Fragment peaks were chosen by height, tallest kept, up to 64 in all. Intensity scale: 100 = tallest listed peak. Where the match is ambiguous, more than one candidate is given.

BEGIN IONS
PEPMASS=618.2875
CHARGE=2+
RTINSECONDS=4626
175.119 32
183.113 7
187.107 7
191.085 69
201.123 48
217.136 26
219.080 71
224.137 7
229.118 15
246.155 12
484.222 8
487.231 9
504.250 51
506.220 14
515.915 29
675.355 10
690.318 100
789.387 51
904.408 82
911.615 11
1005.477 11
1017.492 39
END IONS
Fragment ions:
* 175.119 = y1
* 191.085 = a2
* 201.123 = int LD-CO
* 219.080 = b2
* 229.118 = int LD
* 246.155 = y2
* 487.231 = y5-NH3
* 504.250 = y5
* 690.318 = y7
* 789.387 = y8
* 904.408 = y9
* 1017.492 = y10
What it could be:
#1 SMLDVADNSGAR (prob. 99%)
Molecular formula: C48H82N16O20S
Calculated mass: 1234.5612 Da
Error: -0.6 ppm
Matched intensity: 82%
Bonds covered: 7 of 11
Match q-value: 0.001
Organism: Pseudomonas aeruginosa
Specificity: one end was not made by the enzyme

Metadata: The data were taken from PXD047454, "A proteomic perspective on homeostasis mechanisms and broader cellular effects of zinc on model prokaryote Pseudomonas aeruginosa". The biological material was derived from Pseudomonas aeruginosa PAO1. The sample: material: cells; medium: M9 minimal medium; time: 16 h (mid-log phase). Protein digestion was performed with trypsin. Which instrument? Q Exactive.